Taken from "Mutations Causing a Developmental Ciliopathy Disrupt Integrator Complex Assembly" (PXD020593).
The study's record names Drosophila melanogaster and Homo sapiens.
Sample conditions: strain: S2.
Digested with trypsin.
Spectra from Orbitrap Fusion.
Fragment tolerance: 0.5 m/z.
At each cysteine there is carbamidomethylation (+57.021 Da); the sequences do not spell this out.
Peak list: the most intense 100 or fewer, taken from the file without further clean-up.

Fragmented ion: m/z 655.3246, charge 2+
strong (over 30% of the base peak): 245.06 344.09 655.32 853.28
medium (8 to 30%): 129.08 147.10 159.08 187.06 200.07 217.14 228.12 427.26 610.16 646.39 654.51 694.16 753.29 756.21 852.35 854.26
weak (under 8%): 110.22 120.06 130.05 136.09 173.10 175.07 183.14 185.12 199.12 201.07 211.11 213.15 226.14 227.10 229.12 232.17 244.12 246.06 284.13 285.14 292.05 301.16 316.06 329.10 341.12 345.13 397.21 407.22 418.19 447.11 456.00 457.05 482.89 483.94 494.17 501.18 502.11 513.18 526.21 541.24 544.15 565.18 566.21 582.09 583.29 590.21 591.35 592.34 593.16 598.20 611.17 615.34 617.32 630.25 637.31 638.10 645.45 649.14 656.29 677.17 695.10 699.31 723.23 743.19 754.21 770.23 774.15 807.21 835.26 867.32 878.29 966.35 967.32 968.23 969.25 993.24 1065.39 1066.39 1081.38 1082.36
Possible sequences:
  DEVLPPDHYPK | 99%
Mods: none; Molecular formula: C60H88N14O19; Theoretical neutral mass: 1308.6350 Da; Share of listed intensity explained: 38%; Backbone bonds with an ion: 8 of 10; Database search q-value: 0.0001; Measured neutral mass: 1308.635 Da
Labelled peaks: y(1)-H2O = 129.08 | Y immonium = 136.09 | y(1) = 147.10 | a(2) = 217.14 | y(2) = 244.12 | b(2) = 245.06 | a(3) = 316.06 | b(3) = 344.09 | y(3) = 407.22 | y(7)++ = 427.26 | b(4) = 457.05 | y(4) = 544.15 | precursor-H2O++ = 646.39 | y(6) = 756.21 | y(7)-H2O = 835.26 | y(7) = 853.28 | y(7) isotope = 854.26 | y(8) = 966.35 | y(8) isotope = 967.32 | y(9) = 1065.39